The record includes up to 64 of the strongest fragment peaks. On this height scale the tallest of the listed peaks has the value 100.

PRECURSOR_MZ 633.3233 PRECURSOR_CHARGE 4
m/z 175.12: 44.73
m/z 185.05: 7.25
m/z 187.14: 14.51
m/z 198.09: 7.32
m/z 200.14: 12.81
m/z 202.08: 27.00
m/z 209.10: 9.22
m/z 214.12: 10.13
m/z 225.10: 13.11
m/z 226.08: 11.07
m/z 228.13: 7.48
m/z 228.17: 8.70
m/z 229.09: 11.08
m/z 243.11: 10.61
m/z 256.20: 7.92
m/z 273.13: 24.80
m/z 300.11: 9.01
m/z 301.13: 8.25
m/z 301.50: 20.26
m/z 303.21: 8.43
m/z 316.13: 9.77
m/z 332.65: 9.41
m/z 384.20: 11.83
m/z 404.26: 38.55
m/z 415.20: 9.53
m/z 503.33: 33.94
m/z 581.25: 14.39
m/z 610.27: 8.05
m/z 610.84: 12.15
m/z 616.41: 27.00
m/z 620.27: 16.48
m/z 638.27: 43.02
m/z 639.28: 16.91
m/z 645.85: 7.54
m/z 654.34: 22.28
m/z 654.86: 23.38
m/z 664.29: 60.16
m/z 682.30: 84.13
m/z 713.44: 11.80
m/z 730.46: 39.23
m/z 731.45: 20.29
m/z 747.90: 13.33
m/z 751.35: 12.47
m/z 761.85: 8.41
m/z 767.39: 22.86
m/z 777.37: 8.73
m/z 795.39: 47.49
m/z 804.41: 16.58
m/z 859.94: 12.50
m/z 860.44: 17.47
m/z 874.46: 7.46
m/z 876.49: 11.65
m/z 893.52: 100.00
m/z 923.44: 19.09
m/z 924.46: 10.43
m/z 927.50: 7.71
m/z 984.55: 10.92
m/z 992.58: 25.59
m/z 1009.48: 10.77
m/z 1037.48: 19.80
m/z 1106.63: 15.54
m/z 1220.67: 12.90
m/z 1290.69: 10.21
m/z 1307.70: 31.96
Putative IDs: {"C(cam)RYTTIQNWSNNVYNLVTKR": "99%"}
Mods: carbamidomethylation on C1 | Elemental formula: C110H172N34O33S | Calculated mass: 2529.2547 Da | Precursor mass error: +3.7 ppm | Explained intensity: 74% | Source protein: Fe-S cluster assembly protein SufB (sufB, A0ABY6I3C7) | Taxon: Streptomyces peucetius | Neutral mass: 2529.264 Da | Stretches of unproven order: C1-T4
Fragment matches: 175.12 is y1 | 200.14 is int NL-CO | 202.08 is int SN | 214.12 is int NV | 228.13 is int NL | 229.09 is int NN | 273.13 is int NW-CO | 300.11 is b2-NH3 | 301.13 is int NW | 303.21 is y2 | 316.13 is int SNN | 332.65 is b5-H2O++ | 404.26 is y3 | 415.20 is int SNNV | 503.33 is y4 | 581.25 is b4 | 610.84 is y10++ | 616.41 is y5 | 645.85 is y11-NH3++ | 654.34 is y11++ | 664.29 is b5-H2O | 682.30 is b5 | 713.44 is y6-NH3 | 730.46 is y6 | 767.39 is a6 | 777.37 is b6-H2O | 795.39 is b6 | 804.41 is y13++ | 859.94 is y14-NH3++ | 860.44 is y14-NH3++ M+1 | 876.49 is y7-NH3 | 893.52 is y7 | 923.44 is b7 | 992.58 is y8 | 1009.48 is a8 | 1037.48 is b8 | 1106.63 is y9 | 1220.67 is y10 | 1290.69 is y11-NH3 | 1307.70 is y11

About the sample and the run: Material from Streptomyces peucetius subsp. caesius was analysed. The digestion used trypsin. Instrument: Q Exactive HF (fragmentation by HCD).